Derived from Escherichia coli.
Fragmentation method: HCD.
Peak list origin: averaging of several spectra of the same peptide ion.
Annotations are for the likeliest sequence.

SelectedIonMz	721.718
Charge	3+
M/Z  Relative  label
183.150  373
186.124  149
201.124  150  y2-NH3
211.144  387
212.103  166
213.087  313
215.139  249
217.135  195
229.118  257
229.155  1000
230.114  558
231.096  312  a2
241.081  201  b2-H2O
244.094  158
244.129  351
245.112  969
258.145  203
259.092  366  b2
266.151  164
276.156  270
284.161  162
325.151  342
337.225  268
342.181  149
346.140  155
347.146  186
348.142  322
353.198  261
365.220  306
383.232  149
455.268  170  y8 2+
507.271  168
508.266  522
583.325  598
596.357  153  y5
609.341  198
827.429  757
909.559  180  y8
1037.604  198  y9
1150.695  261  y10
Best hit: EEIDQANNVLQTVLHQLAK 0.90
Chemical formula: C93H155N27O32
Monoisotopic mass: 2162.1331 Da
Backbone bonds with an ion: 5 of 18
Protein match: p-hydroxybenzoic acid efflux pump subunit AaeA (aaeA, P46482)
Residues: 122-140
Organism: Escherichia coli
Order taken from the database: I3-V9, T12-L14, H15-K19